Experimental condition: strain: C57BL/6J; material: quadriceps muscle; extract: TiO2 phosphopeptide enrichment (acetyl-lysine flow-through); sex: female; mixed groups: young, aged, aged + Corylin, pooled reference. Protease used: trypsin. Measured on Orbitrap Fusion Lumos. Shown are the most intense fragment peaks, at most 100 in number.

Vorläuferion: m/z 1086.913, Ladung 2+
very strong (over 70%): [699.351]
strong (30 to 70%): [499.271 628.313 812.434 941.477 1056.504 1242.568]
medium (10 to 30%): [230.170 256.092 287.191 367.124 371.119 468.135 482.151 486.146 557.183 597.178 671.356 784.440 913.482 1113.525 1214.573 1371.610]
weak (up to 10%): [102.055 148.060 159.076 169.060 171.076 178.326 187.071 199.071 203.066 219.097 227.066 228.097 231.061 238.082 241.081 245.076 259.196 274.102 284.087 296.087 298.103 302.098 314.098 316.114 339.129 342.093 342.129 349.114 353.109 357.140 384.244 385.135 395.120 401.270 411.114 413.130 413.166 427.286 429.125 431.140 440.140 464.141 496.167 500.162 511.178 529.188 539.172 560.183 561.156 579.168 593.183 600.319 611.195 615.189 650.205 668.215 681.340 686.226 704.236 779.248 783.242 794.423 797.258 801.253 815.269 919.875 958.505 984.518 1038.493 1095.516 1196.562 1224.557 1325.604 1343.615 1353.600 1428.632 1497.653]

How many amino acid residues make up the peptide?
The peptide has 18 residues.

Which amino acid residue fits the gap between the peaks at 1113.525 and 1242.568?
The difference is 129.043, which corresponds to glutamate (E), residue mass 129.043.

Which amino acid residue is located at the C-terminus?
Glutamate [E].

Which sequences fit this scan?
1. [+229.1629]-GPDEAIEDGEEGS[+79.9663]EDDAE (0.99)

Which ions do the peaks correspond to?
immonium E: 102.055
y1: 148.060
int(GE-CO): 159.076
int(GE-H2O): 169.060
int(GE): 187.071
int(DD-CO): 203.066
y2: 219.097
int(DE-H2O): 227.066
whole tag: 230.170
int(DD): 231.061
int(DE): 245.076
a1: 259.196
int(EDG-H2O): 284.087
b1: 287.191
int(EDG): 302.098
y3-H2O: 316.114
int(PDE): 342.129
b2: 384.244
int(PDEA): 413.166
y4-H2O: 431.140
b3: 499.271
y5-H2O: 560.183
a4: 600.319
b4: 628.313
a5: 671.356
b5-H2O: 681.340
b5: 699.351
y7-H3PO4: 704.236
a6: 784.440
b6-H2O: 794.423
b6: 812.434
a7: 913.482
b7: 941.477
b8-H2O: 1038.493
b8: 1056.504
b9-H2O: 1095.516
b9: 1113.525
a10: 1214.573
b10-H2O: 1224.557
b10: 1242.568
a11: 1343.615
b11-H2O: 1353.600
b11: 1371.610
b12: 1428.632
b13-H3PO4: 1497.653